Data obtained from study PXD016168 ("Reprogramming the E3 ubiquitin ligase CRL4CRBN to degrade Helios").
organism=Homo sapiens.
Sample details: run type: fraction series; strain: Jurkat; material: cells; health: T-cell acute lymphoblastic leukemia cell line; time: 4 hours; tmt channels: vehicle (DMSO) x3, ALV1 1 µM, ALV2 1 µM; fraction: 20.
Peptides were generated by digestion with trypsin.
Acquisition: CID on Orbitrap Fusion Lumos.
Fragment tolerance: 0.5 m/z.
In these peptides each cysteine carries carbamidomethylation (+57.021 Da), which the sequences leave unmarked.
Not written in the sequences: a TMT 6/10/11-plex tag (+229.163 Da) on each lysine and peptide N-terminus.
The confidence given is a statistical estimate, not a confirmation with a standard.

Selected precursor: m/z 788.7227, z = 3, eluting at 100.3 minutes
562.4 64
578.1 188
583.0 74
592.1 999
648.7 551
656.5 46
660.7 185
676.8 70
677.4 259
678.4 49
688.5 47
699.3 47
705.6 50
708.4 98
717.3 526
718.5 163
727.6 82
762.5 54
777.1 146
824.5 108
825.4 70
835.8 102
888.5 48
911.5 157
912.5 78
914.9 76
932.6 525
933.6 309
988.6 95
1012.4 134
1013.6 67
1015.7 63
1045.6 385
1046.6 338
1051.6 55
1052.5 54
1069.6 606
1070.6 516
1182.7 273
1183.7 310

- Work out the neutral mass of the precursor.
  That works out to 2363.146 Da: (m/z − 1.00728) × 3.

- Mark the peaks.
  y11++ or b8++ at 592.1 | y10+ at 1069.6 | b9++ at 648.7 | y13++ at 717.3 | b6+ at 932.6 | y10+ 13C at 1070.6 | b7+ at 1045.6 | b6+ 13C at 933.6 | y11+ or b8+ at 1182.7 | y6+ at 677.4 | y12++ at 660.7 | y8+ at 911.5 | y9+ at 1012.4 | y7+ at 824.5 | b11++ at 727.6 | y8+ 13C at 912.5 | y7+ 13C at 825.4 | y9+ 13C at 1013.6 | y10-H2O+ at 1051.6 | y6+ 13C at 678.4 | b4+ at 688.5

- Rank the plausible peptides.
  ISEEEDLHLGTSFSAETNR
Posterior probability: 99%

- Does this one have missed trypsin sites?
  No site was missed.

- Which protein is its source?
  Splicing factor C9orf78 (C9orf78, Q9NZ63), residues 90 to 108.